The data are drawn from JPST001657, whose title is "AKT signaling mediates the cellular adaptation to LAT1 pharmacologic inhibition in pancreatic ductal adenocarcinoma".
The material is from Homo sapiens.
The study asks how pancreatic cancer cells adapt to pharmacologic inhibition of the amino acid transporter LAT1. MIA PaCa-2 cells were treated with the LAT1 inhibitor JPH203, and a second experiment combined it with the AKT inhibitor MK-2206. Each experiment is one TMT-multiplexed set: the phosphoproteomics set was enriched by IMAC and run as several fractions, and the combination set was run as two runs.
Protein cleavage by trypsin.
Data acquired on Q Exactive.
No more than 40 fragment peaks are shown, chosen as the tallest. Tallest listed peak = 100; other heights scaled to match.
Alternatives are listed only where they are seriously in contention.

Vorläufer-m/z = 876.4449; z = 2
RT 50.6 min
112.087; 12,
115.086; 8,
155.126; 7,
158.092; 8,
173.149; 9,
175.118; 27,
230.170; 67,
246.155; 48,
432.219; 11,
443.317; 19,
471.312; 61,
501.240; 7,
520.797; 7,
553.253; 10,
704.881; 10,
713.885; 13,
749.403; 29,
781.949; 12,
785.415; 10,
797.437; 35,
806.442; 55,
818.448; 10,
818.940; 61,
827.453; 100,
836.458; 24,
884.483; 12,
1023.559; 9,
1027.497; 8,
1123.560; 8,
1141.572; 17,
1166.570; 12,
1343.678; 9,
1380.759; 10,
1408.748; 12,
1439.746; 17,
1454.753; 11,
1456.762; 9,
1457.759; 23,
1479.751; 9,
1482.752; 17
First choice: (+42.01)-AK(+229.16)PC(+57.02)GVRLS(+79.97)GEAR
Reliability: 99%
Molecular formula: C67[13C]4H124N22[15N]O24PS; Error: +0.0 ppm; Share of listed intensity explained: 50%; Bond coverage: 7 of 12; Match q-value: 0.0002
Peak labels:
- precursor-H3PO4^2, 827.453
- tag ion, 230.170
- b2, 471.312
- y2, 246.155
- y1, 175.118
- a2, 443.317
- R-NH3 immonium, 112.087
- b11-H3PO4, 1408.748
- b6, 884.483
- y4, 432.219
- b11-H3PO4^2, 704.881
- b5, 785.415
- b7-NH3, 1023.559
- y1-NH3, 158.092
- y5-H3PO4, 501.240
- b7^2, 520.797